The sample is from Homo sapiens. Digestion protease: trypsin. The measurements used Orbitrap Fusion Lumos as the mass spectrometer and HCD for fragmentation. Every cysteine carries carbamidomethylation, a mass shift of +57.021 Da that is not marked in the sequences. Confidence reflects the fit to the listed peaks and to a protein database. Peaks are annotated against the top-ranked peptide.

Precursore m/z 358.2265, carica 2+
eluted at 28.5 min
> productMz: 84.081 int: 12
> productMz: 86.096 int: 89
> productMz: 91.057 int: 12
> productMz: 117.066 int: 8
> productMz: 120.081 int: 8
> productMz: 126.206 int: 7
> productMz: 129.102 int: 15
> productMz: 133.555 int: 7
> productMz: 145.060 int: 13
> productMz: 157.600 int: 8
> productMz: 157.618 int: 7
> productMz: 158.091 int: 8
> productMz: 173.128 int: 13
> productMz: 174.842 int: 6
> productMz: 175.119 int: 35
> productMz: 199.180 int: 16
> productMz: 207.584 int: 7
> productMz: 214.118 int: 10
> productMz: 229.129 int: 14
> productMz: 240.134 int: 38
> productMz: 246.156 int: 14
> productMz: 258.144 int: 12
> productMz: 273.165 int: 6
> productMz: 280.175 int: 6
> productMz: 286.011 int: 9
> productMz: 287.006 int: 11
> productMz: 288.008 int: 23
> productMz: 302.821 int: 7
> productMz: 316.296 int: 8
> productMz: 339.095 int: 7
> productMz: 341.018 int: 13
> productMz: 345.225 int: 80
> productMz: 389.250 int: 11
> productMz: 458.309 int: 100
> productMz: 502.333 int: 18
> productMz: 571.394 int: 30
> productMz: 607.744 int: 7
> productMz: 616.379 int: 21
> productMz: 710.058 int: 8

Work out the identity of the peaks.
175.119 y1, 246.156 y2, 345.225 y3, 458.309 y4, 571.394 y5, 145.060 b2, 258.144 b3, 158.091 y1-NH3, 229.129 y2-NH3, 240.134 b3-H2O, 117.066 a2, 86.096 imm(L/I)

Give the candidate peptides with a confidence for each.
GSLLVAR 95%

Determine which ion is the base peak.
The identity of the m/z 458.309 peak is y4: the last 4 residues (LVAR), charge 1+.

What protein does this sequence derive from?
V-type proton ATPase subunit S1 (ATP6AP1, Q15904), residues 381 to 387.

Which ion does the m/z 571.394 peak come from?
m/z 571.394: y5, the last 5 residues (LLVAR), charge 1+.

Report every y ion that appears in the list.
y1, y2, y3, y4 and y5.